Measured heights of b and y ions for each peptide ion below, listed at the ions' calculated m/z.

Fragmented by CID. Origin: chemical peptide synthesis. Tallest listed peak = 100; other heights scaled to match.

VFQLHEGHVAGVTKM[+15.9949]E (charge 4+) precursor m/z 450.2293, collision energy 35
148.060(1) "y1"
212.099(1) "y3²⁺"
247.144(5) "b2"
262.623(2) "y4²⁺"
295.096(2) "y2"
312.157(1) "y5²⁺"
313.176(1) "b5²⁺"
316.828(1) "b8³⁺"
340.668(1) "y6²⁺"
348.843(1) "y10³⁺"
349.851(7) "b9³⁺"
373.530(23) "b10³⁺"
375.203(2) "b3"
376.186(2) "y7²⁺"
391.857(1) "y11³⁺"
392.537(5) "b11³⁺"
406.208(1) "b7²⁺"
423.191(3) "y3"
425.560(4) "b12³⁺"
425.721(4) "y8²⁺"
437.543(3) "y12³⁺"
474.738(14) "b8²⁺"
475.238(17) "y13³⁺"
488.287(1) "b4"
494.250(1) "y9²⁺"
501.940(1) "b14³⁺"
522.761(2) "y10²⁺"
524.238(14) "y4"
524.272(14) "b9²⁺"
559.791(3) "b10²⁺"
566.947(100) "y15³⁺"
587.282(2) "y11²⁺"
588.301(8) "b11²⁺"
623.307(2) "y5"
625.346(1) "b5"
637.836(4) "b12²⁺"
655.812(2) "y12²⁺"
680.328(16) "y6"
688.359(1) "b13²⁺"
712.354(2) "y13²⁺"
751.365(5) "y7"
752.407(4) "b14²⁺"
754.388(1) "b6"
811.410(1) "b7"
850.434(1) "y8"
948.469(1) "b8"
1044.514(1) "y10"
1047.537(1) "b9"
1175.596(1) "b11"

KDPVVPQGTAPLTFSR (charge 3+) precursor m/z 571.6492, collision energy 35
175.119(1) "y1"
205.113(1) "y3²⁺"
244.129(2) "b2"
255.637(1) "y4²⁺"
262.151(1) "y2"
270.163(1) "b5²⁺"
312.179(1) "y5²⁺"
318.689(1) "b6²⁺"
341.182(1) "b3"
360.706(33) "y6²⁺"
382.719(3) "b7²⁺"
396.224(5) "y7²⁺"
409.219(5) "y3"
411.229(5) "b8²⁺"
440.250(3) "b4"
446.748(1) "y8²⁺"
461.753(12) "b9²⁺"
475.259(6) "y9²⁺"
497.272(88) "b10²⁺"
510.267(8) "y4"
539.288(36) "y10²⁺"
539.319(36) "b5"
545.798(3) "b11²⁺"
587.814(44) "y11²⁺"
602.340(5) "b12²⁺"
623.351(3) "y5"
636.372(1) "b6"
637.349(4) "y12²⁺"
652.864(8) "b13²⁺"
720.404(100) "y6"
726.398(13) "b14²⁺"
735.409(2) "y14²⁺"
764.430(3) "b7"
769.914(1) "b15²⁺"
791.441(6) "y7"
792.923(2) "y15²⁺"
821.452(1) "b8"
892.489(1) "y8"
922.499(2) "b9"
949.510(5) "y9"
993.536(11) "b10"
1077.569(1) "y10"
1174.621(1) "y11"

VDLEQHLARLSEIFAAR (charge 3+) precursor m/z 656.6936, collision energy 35
215.103(4) "b2"
246.156(1) "y2"
289.176(1) "y5²⁺"
317.193(3) "y3"
328.187(4) "b3"
353.698(1) "y6²⁺"
361.677(1) "b6²⁺"
397.214(1) "y7²⁺"
418.219(1) "b7²⁺"
457.229(4) "b4"
464.262(15) "y4"
531.788(42) "b9²⁺"
531.806(42) "y9²⁺"
567.325(31) "y10²⁺"
577.346(17) "y5"
585.288(100) "b5"
588.330(16) "b10²⁺"
623.867(59) "y11²⁺"
631.846(9) "b11²⁺"
692.396(59) "y12²⁺"
696.367(21) "b12²⁺"
706.388(15) "y6"
722.347(8) "b6"
752.910(15) "b13²⁺"
756.426(59) "y13²⁺"
793.420(14) "y7"
820.947(48) "y14²⁺"
826.444(9) "b14²⁺"
835.431(11) "b7"
861.962(6) "b15²⁺"
877.489(57) "y15²⁺"
897.481(4) "b16²⁺"
906.468(11) "b8"
906.504(11) "y8"
935.003(28) "y16²⁺"
1062.569(1) "b9"
1062.605(1) "y9"
1133.643(1) "y10"
1175.653(1) "b10"
1246.727(1) "y11"
1262.685(1) "b11"
1383.786(1) "y12"
1391.728(1) "b12"
1504.812(1) "b13"

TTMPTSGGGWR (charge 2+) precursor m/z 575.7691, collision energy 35
175.119(2) "y1"
203.103(4) "b2"
310.151(1) "y6²⁺"
334.143(4) "b3"
360.675(1) "y7²⁺"
361.198(1) "y2"
409.201(25) "y8²⁺"
418.220(1) "y3"
431.196(1) "b4"
474.721(72) "y9²⁺"
525.245(2) "y10²⁺"
532.244(8) "b5"
532.263(8) "y5"
619.276(7) "b6"
619.295(7) "y6"
676.297(2) "b7"
720.342(3) "y7"
733.319(1) "b8"
790.340(1) "b9"
817.395(100) "y8"
948.436(19) "y9"
976.419(1) "b10"
1049.483(1) "y10"

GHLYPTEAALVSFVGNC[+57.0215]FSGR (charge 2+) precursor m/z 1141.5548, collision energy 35
466.241(3) "y4"
471.235(23) "b4"
527.272(1) "b10²⁺"
568.288(2) "b5"
620.322(1) "b12²⁺"
626.271(6) "y5"
669.336(2) "b6"
671.832(1) "y12²⁺"
707.351(1) "y13²⁺"
740.314(10) "y6"
797.336(52) "y7"
798.378(24) "b7"
807.391(1) "y15²⁺"
857.914(1) "y16²⁺"
869.415(14) "b8"
896.404(22) "y8"
906.441(4) "y17²⁺"
908.938(1) "b17²⁺"
940.452(18) "b9"
982.472(1) "b18²⁺"
987.973(5) "y18²⁺"
1043.473(23) "y9"
1044.515(13) "y19²⁺"
1053.536(33) "b10"
1054.499(17) "b20²⁺"
1130.505(71) "y10"
1152.605(43) "b11"
1229.573(42) "y11"
1239.637(15) "b12"
1342.657(22) "y12"
1386.705(6) "b13"
1413.694(29) "y13"
1484.731(20) "y14"
1485.774(53) "b14"
1542.795(5) "b15"
1613.774(5) "y15"
1656.838(3) "b16"
1714.822(3) "y16"
1811.875(100) "y17"
1816.869(1) "b17"
1963.937(2) "b18"
1974.938(22) "y18"

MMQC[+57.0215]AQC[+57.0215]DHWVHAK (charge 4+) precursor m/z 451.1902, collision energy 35
147.113(4) "y1"
152.097(1) "y4³⁺"
178.108(1) "y3²⁺"
214.124(1) "y5³⁺"
218.150(2) "y2"
259.810(8) "y6³⁺"
263.088(10) "b2"
298.152(1) "y7³⁺"
351.496(8) "y8³⁺"
355.209(3) "y3"
391.147(9) "b3"
394.182(13) "y9³⁺"
417.861(6) "y10³⁺"
446.725(1) "y7²⁺"
454.277(1) "y4"
471.205(22) "y11³⁺"
513.891(53) "y12³⁺"
526.740(100) "y8²⁺"
551.177(37) "b4"
552.549(25) "b13³⁺"
557.571(74) "y13³⁺"
590.769(52) "y9²⁺"
622.215(9) "b5"
626.288(22) "y10²⁺"
640.357(5) "y5"
706.303(11) "y11²⁺"
724.272(1) "b11²⁺"
750.273(1) "b6"
770.333(3) "y12²⁺"
777.415(1) "y6"
910.304(1) "b7"
1025.331(1) "b8"

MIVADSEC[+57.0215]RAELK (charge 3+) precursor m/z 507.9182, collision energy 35
147.113(1) "y1"
195.123(1) "y3²⁺"
245.132(16) "b2"
260.197(2) "y2"
308.692(1) "y5²⁺"
344.200(3) "b3"
388.708(1) "y6²⁺"
389.239(1) "y3"
415.237(6) "b4"
460.277(1) "y4"
496.745(8) "y8²⁺"
530.264(1) "b5"
531.739(1) "b9²⁺"
554.259(5) "y9²⁺"
567.258(1) "b10²⁺"
589.777(18) "y10²⁺"
616.378(1) "y5"
617.296(1) "b6"
631.779(10) "b11²⁺"
639.311(100) "y11²⁺"
688.321(2) "b12²⁺"
695.853(14) "y12²⁺"
746.339(1) "b7"
776.408(1) "y6"
992.483(1) "y8"
1107.510(1) "y9"
1133.508(1) "b10"
1262.550(1) "b11"

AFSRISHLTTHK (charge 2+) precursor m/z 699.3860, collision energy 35
219.113(1) "b2"
284.172(14) "y2"
306.145(1) "b3"
385.219(15) "y3"
400.214(2) "b7²⁺"
412.225(1) "y7²⁺"
456.756(7) "b8²⁺"
462.246(13) "b4"
486.267(31) "y4"
507.280(6) "b9²⁺"
546.817(4) "y9²⁺"
557.804(12) "b10²⁺"
575.330(12) "b5"
590.333(19) "y10²⁺"
599.351(21) "y5"
626.333(100) "b11²⁺"
662.362(18) "b6"
736.410(10) "y6"
799.421(34) "b7"
823.442(13) "y7"
912.505(67) "b8"
936.526(10) "y8"
1013.553(38) "b9"
1092.627(1) "y9"
1114.600(55) "b10"
1179.659(2) "y10"
1251.659(18) "b11"

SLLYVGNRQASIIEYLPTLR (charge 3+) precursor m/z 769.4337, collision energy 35
288.203(8) "y2"
300.197(3) "y5²⁺"
314.207(3) "b3"
389.251(3) "y3"
446.250(2) "y7²⁺"
452.256(1) "b8²⁺"
477.271(4) "b4"
486.303(100) "y4"
502.792(9) "y8²⁺"
516.285(5) "b9²⁺"
551.804(10) "b10²⁺"
559.334(7) "y9²⁺"
576.339(5) "b5"
595.320(8) "b11²⁺"
599.388(27) "y5"
633.361(9) "b6"
638.369(21) "y11²⁺"
651.862(26) "b12²⁺"
702.398(15) "y12²⁺"
708.404(18) "b13²⁺"
762.451(36) "y6"
772.925(3) "b14²⁺"
780.449(3) "y13²⁺"
837.470(9) "y14²⁺"
854.457(57) "b15²⁺"
865.981(15) "y15²⁺"
891.493(52) "y7"
903.505(11) "b8"
910.999(44) "b16²⁺"
915.515(12) "y16²⁺"
959.525(6) "b17²⁺"
997.047(9) "y17²⁺"
1004.578(54) "y8"
1010.049(7) "b18²⁺"
1031.563(16) "b9"
1053.589(6) "y18²⁺"
1066.591(7) "b19²⁺"
1102.600(8) "b10"
1110.131(3) "y19²⁺"
1117.662(3) "y9"
1189.632(4) "b11"
1204.694(5) "y10"
1275.731(2) "y11"
1302.716(8) "b12"
1403.789(1) "y12"
1415.801(2) "b13"
1544.843(1) "b14"
1559.890(1) "y13"
1673.933(1) "y14"
1707.906(1) "b15"

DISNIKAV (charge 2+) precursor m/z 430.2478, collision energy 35
118.086(1) "y1"
189.123(8) "y2"
229.118(32) "b2"
316.150(7) "b3"
316.192(7) "y6²⁺"
317.218(14) "y3"
336.190(1) "b6²⁺"
371.708(3) "b7²⁺"
372.734(4) "y7²⁺"
430.193(1) "b4"
430.302(1) "y4"
543.277(15) "b5"
544.345(12) "y5"
631.377(100) "y6"
671.372(7) "b6"
742.409(16) "b7"
744.461(1) "y7"